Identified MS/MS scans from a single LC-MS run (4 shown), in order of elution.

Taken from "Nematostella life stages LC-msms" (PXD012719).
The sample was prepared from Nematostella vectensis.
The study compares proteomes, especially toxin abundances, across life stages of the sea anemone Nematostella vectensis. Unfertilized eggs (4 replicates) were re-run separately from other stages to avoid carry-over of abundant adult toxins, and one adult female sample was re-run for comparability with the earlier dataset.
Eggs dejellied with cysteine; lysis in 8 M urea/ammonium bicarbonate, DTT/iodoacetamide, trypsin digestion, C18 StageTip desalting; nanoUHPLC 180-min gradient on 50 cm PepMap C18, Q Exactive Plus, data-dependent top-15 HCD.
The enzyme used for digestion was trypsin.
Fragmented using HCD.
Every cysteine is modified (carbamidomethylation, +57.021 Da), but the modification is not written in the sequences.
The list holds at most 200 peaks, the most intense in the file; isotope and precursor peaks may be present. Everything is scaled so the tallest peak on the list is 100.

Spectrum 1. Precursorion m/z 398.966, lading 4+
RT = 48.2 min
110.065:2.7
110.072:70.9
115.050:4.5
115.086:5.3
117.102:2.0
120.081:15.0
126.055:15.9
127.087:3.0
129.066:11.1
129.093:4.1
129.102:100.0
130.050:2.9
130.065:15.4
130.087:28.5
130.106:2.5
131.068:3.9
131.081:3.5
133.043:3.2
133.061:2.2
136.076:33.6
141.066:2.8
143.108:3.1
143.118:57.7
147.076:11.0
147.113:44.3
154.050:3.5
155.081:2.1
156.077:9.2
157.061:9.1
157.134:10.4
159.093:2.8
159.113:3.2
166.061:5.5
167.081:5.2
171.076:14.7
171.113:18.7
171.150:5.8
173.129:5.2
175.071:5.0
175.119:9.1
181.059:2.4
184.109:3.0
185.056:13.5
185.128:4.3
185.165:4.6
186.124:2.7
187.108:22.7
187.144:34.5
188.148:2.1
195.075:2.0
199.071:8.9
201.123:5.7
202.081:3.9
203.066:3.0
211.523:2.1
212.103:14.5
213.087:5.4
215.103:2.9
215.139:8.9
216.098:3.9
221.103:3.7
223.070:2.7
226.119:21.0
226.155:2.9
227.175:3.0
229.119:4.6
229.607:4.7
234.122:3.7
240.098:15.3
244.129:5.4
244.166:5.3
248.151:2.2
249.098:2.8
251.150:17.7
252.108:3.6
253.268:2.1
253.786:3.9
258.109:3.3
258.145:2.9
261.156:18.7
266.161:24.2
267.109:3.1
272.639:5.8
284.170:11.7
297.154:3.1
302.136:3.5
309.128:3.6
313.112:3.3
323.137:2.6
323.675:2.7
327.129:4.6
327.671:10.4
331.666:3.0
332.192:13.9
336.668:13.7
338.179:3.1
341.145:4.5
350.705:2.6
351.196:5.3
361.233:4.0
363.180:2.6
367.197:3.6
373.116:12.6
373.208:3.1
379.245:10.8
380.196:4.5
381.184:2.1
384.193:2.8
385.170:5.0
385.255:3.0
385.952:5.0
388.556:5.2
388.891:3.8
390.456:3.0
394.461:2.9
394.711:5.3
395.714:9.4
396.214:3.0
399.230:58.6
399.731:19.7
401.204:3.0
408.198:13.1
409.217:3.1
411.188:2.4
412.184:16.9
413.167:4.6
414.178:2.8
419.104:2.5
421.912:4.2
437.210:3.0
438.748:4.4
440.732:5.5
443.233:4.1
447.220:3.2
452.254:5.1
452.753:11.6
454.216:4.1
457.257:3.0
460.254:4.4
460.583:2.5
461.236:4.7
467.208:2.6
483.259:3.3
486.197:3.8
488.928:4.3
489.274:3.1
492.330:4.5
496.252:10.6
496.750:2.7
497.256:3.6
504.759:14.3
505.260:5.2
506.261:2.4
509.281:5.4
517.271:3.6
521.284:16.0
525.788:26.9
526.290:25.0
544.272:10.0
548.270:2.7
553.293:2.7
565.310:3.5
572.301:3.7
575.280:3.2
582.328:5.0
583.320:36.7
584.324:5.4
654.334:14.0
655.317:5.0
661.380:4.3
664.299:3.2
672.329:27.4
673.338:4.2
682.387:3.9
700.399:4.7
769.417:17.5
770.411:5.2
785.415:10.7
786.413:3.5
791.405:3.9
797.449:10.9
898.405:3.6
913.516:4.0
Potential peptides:
- QSDVIHKIPNEANK: 0.99
Explained intensity: 34%
Peak labels: 147.11 (y1), 261.16 (y2), 131.08 (y2(2+)), 332.19 (y3), 461.24 (y4), 575.28 (y5), 672.33 (y6), 336.67 (y6(2+)), 785.42 (y7), 913.52 (y8), 457.26 (y8(2+)), 525.79 (y9(2+)), 582.33 (y10(2+)), 388.56 (y10(3+)), 488.93 (y13(3+)), 216.10 (b2), 129.10 (y1-H2O), 130.09 (y1-NH3), 244.13 (y2-NH3), 517.27 (y9-NH3(2+)), 199.07 (b2-NH3), 313.11 (b3-H2O), 412.18 (b4-H2O), 413.17 (b4-NH3), 331.67 (b6-H2O(2+)), 791.41 (b7-NH3), 395.71 (b7-H2O(2+)), 452.25 (b8-H2O(2+)), 452.75 (b8-NH3(2+)), 394.46 (precursor-H2O(4+)), 394.71 (precursor-NH3(4+)), 302.14 (internal SDV), 323.14 (internal PNE-H2O), 341.15 (internal PNE), 379.25 (internal IHK), 492.33 (internal IHKI), 110.07 (imm(H)), 388.89 (y10(3+) isotope), 396.21 (b7-H2O(2+) isotope), 526.29 (y9(2+) isotope), 673.34 (y6 isotope), 786.41 (y7 isotope)

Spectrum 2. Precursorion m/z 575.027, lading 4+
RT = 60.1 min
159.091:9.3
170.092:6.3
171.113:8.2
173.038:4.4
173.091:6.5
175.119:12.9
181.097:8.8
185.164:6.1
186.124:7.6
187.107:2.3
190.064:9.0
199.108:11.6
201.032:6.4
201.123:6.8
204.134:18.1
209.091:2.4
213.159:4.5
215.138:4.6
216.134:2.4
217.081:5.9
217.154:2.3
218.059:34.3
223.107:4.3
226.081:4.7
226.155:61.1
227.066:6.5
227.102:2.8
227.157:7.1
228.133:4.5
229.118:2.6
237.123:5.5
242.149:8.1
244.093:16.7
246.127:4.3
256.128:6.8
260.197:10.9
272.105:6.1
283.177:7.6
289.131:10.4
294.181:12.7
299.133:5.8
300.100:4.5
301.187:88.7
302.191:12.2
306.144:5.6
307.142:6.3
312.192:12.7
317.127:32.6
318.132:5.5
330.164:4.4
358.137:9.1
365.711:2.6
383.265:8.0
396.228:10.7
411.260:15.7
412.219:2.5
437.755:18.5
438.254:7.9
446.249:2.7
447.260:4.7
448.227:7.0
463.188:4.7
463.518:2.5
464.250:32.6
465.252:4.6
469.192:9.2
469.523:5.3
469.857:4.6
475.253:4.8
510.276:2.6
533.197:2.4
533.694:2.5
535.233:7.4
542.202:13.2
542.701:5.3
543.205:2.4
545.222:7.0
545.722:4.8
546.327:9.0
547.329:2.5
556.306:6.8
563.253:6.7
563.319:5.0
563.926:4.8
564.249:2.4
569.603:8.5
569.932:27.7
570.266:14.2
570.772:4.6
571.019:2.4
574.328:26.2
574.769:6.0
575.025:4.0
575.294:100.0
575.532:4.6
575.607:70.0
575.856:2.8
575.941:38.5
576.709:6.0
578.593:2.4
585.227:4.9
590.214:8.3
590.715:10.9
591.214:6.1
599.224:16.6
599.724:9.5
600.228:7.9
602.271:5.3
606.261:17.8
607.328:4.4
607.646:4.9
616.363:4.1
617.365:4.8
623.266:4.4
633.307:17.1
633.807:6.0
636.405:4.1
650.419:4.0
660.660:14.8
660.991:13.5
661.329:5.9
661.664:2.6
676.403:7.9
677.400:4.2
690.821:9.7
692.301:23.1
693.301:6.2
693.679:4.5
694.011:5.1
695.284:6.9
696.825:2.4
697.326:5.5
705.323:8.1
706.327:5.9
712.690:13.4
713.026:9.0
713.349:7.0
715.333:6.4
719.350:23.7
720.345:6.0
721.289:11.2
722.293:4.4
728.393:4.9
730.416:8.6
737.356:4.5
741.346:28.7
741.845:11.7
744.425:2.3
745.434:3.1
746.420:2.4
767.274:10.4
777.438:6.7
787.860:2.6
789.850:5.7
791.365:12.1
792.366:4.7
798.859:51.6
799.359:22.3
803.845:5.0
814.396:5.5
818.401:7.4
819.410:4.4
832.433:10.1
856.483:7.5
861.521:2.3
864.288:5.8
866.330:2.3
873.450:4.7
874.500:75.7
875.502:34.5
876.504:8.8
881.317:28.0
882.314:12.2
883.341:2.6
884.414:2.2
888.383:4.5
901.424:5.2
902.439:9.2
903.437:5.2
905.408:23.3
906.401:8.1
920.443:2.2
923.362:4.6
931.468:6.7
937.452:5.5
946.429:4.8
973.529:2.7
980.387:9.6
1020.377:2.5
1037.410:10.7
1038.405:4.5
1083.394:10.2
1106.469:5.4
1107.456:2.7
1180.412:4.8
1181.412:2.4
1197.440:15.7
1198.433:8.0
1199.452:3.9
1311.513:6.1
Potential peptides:
- CGVCGDRYDNPKPTLVYPGK isolated at M+1: 0.99
Explained intensity: 35%
Peak labels: 204.13 (y2), 301.19 (y3), 464.25 (y4), 563.32 (y5), 676.40 (y6), 874.50 (y8), 437.76 (y8(2+)), 660.66 (y17(3+)), 693.68 (y18(3+)), 712.69 (y19(3+)), 218.06 (b2), 317.13 (b3), 1083.39 (b9), 542.20 (b9(2+)), 1197.44 (b10), 599.22 (b10(2+)), 578.59 (b15(3+)), 186.12 (y2-H2O), 187.11 (y2-NH3), 283.18 (y3-H2O), 873.45 (y15-NH3(2+)), 533.20 (b9-H2O(2+)), 533.69 (b9-NH3(2+)), 1180.41 (b10-NH3), 590.21 (b10-H2O(2+)), 590.72 (b10-NH3(2+)), 190.06 (a2), 289.13 (a3), 294.18 (internal PTL-H2O), 312.19 (internal PTL), 411.26 (internal PTLV), 574.33 (internal PTLVY), 636.41 (internal PKPTLV), 302.19 (y3 isotope), 318.13 (b3 isotope), 438.25 (y8(2+) isotope), 465.25 (y4 isotope), 542.70 (b9(2+) isotope), 543.21 (b9(2+) 2nd isotope), 591.21 (b10-NH3(2+) isotope), 599.72 (b10(2+) isotope), 600.23 (b10(2+) 2nd isotope), 660.99 (y17(3+) isotope), 661.33 (y17(3+) 2nd isotope), 661.66 (y17(3+) 3rd isotope), 694.01 (y18(3+) isotope), 713.03 (y19(3+) isotope), 875.50 (y8 isotope), 876.50 (y8 2nd isotope), 1181.41 (b10-NH3 isotope), 1198.43 (b10 isotope)

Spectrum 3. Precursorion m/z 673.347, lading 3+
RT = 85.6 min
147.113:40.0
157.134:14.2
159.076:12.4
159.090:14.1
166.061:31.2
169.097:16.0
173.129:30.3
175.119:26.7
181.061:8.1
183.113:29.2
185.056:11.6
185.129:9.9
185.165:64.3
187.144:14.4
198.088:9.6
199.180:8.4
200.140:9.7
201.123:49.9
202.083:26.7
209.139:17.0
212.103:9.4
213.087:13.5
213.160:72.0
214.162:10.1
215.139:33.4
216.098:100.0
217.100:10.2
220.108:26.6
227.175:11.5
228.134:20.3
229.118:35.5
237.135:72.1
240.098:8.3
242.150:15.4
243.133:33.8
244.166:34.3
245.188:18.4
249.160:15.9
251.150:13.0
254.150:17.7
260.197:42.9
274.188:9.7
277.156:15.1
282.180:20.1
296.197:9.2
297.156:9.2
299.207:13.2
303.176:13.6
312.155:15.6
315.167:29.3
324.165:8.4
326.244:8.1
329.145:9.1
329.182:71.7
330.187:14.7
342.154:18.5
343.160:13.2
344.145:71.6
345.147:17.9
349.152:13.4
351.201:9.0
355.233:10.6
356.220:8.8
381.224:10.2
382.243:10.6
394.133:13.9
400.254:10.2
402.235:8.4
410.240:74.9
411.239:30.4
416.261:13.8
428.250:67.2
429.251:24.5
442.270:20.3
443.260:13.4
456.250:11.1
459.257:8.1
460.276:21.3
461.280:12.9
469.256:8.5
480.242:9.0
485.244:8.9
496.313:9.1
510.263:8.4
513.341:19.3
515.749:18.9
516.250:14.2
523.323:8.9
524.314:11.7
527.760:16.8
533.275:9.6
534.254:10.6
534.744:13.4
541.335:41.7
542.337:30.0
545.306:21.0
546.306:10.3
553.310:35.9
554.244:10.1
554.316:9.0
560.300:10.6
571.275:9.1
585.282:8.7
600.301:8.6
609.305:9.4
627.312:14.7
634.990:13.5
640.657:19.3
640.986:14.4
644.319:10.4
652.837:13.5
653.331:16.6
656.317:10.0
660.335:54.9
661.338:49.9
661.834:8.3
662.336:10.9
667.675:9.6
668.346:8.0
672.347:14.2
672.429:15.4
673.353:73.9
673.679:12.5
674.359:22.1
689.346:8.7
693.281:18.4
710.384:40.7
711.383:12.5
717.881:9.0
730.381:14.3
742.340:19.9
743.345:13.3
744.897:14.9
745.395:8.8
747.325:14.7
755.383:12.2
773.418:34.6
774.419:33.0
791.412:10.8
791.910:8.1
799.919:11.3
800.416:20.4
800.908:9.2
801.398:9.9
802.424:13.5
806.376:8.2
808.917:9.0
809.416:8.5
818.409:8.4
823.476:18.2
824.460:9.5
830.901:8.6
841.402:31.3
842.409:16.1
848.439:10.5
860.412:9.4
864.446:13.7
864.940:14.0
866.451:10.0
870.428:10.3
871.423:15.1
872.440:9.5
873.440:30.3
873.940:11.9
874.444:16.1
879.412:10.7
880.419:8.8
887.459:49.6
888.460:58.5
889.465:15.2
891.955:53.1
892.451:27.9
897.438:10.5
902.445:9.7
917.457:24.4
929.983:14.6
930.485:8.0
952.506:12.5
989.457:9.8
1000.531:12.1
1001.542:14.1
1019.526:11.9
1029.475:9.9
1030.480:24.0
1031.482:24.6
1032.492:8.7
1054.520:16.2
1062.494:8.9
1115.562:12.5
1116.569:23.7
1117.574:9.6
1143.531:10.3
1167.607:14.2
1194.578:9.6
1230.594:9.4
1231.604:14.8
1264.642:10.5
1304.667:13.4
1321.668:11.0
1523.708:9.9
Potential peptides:
- ASLEQAIHNTEISLEHPK isolated at M+1: 0.85
Explained intensity: 14%
Peak labels: 147.11 (y1), 244.17 (y2), 381.22 (y3), 510.26 (y4), 710.38 (y6), 823.48 (y7), 952.51 (y8), 1167.61 (y10), 1304.67 (y11), 652.84 (y11(2+)), 744.90 (y13(2+)), 808.92 (y14(2+)), 873.44 (y15(2+)), 929.98 (y16(2+)), 159.08 (b2), 600.30 (b6), 533.28 (b10(2+)), 1194.58 (b11), 887.46 (b16(2+)), 303.18 (y5-H2O(2+)), 644.32 (y11-NH3(2+)), 799.92 (y14-H2O(2+)), 800.42 (y14-NH3(2+)), 864.45 (y15-H2O(2+)), 254.15 (b3-H2O), 689.35 (b13-NH3(2+)), 711.38 (y6 isotope), 745.40 (y13(2+) isotope), 809.42 (y14(2+) isotope), 864.94 (y15-H2O(2+) isotope), 873.94 (y15(2+) isotope), 874.44 (y15(2+) 2nd isotope), 930.49 (y16(2+) isotope)

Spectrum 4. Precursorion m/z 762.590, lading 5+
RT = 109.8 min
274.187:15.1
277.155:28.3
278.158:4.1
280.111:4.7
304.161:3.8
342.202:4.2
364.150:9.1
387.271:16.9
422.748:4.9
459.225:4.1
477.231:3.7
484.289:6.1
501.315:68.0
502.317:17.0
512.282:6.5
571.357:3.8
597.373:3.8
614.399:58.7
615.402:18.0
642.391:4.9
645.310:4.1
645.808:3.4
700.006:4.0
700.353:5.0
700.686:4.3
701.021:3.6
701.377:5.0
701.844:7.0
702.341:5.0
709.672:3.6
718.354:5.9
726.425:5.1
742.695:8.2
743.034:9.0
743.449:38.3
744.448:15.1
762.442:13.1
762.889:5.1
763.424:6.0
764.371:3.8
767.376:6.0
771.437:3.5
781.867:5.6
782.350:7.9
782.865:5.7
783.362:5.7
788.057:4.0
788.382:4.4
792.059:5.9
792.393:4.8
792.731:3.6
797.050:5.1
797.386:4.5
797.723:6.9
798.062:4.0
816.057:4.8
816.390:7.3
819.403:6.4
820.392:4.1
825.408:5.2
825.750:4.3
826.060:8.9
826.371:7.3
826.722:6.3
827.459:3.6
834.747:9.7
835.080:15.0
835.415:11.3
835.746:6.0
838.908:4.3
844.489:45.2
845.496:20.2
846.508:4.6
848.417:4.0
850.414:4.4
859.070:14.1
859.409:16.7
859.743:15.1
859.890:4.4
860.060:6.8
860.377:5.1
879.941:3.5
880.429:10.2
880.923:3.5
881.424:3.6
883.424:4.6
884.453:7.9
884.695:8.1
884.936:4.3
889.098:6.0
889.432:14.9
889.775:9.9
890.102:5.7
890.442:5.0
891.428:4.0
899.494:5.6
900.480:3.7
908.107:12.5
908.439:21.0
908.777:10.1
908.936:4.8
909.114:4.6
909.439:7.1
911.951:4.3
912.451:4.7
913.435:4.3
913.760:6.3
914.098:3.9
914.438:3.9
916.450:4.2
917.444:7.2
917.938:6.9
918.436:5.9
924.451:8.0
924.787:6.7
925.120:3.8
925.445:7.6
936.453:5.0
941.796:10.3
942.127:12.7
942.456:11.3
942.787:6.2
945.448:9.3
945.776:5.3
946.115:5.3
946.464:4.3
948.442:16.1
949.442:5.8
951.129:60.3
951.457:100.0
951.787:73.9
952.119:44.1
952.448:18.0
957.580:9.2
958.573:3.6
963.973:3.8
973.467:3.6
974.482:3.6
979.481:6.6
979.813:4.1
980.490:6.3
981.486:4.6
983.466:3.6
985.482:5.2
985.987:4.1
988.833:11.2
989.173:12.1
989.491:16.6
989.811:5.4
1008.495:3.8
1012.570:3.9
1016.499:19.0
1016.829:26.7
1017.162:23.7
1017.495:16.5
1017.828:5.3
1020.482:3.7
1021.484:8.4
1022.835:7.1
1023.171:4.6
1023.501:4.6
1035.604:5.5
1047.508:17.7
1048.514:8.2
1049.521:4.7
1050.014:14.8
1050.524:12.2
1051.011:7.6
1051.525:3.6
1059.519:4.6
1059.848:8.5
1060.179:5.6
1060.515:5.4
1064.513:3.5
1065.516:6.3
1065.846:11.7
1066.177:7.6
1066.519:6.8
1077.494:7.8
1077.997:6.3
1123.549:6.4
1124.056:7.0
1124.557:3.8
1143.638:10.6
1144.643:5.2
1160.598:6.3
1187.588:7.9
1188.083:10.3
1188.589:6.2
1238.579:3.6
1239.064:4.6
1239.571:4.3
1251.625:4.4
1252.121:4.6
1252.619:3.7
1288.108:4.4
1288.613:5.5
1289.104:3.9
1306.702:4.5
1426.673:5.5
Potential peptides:
- LYVGGLKEETTEENIREHFQQYGEITELNLVR isolated at M+1: 0.85
Explained intensity: 49%
Peak labels: 274.19 (y2), 387.27 (y3), 501.32 (y4), 614.40 (y5), 743.45 (y6), 844.49 (y7), 422.75 (y7(2+)), 957.58 (y8), 1143.64 (y10), 1306.70 (y11), 277.16 (b2), 1050.01 (b18(2+)), 700.35 (b18(3+)), 1123.55 (b19(2+)), 1187.59 (b20(2+)), 792.06 (b20(3+)), 1251.63 (b21(2+)), 834.75 (b21(3+)), 889.10 (b22(3+)), 908.11 (b23(3+)), 951.13 (b24(3+)), 1065.52 (b27(3+)), 484.29 (y4-NH3), 597.37 (y5-NH3), 827.46 (y7-NH3), 979.48 (y16-H2O(2+)), 278.16 (b2 isotope), 502.32 (y4 isotope), 615.40 (y5 isotope), 700.69 (b18(3+) isotope), 701.02 (b18(3+) 2nd isotope), 744.45 (y6 isotope), 792.39 (b20(3+) isotope), 792.73 (b20(3+) 2nd isotope), 835.08 (b21(3+) isotope), 835.42 (b21(3+) 2nd isotope), 835.75 (b21(3+) 3rd isotope), 845.50 (y7 isotope), 889.43 (b22(3+) isotope), 908.44 (b23(3+) isotope), 908.78 (b23(3+) 2nd isotope), 909.11 (b23(3+) 3rd isotope), 951.46 (b24(3+) isotope), 951.79 (b24(3+) 2nd isotope), 952.12 (b24(3+) 3rd isotope), 1050.52 (b18(2+) isotope), 1065.85 (b27(3+) isotope), 1066.18 (b27(3+) 2nd isotope), 1066.52 (b27(3+) 3rd isotope), 1124.06 (b19(2+) isotope), 1124.56 (b19(2+) 2nd isotope), 1144.64 (y10 isotope), 1188.08 (b20(2+) isotope), 1188.59 (b20(2+) 2nd isotope), 1252.12 (b21(2+) isotope), 1252.62 (b21(2+) 2nd isotope)